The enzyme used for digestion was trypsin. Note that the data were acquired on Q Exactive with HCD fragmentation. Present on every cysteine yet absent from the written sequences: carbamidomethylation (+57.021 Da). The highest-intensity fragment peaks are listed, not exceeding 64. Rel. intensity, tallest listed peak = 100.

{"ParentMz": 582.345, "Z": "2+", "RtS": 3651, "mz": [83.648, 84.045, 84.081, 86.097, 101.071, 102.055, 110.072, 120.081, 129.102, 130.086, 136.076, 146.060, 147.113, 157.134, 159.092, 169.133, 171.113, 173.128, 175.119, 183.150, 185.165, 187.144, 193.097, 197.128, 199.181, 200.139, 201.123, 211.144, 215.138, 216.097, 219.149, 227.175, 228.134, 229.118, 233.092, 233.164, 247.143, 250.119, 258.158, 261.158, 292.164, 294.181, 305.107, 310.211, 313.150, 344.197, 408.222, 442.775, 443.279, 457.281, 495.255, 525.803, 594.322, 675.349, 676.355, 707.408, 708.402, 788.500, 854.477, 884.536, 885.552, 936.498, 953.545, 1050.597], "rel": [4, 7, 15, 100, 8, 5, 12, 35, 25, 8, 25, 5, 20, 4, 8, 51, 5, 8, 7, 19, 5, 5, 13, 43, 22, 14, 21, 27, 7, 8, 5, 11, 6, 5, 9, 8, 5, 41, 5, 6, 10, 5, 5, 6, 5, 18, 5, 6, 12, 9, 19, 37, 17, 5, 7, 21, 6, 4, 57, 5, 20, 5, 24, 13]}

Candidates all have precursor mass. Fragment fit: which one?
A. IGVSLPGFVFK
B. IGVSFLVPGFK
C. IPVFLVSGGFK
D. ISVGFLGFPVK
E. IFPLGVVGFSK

Best fit: C
Matching b and y ions: 5 for A, 5 for B, 13 for C, 4 for D and 4 for E.

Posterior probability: 99%
What each peak is: 84.081 = immonium K-NH3 | 86.097 = immonium L/I | 120.081 = immonium F | 129.102 = y1-H2O | 130.086 = y1-NH3 | 147.113 = y1 | 169.133 = PV-CO internal | 183.150 = a2 | 197.128 = PV internal | 211.144 = b2 | 219.149 = VF-CO internal | 233.164 = FL-CO internal | 247.143 = VF internal | 261.158 = FL internal | 294.181 = y2 | 310.211 = b3 | 344.197 = PVF internal | 408.222 = y4 | 457.281 = b4 | 495.255 = y5 | 525.803 = y10²⁺ | 594.322 = y6 | 707.408 = y7 | 854.477 = y8 | 953.545 = y9 | 1050.597 = y10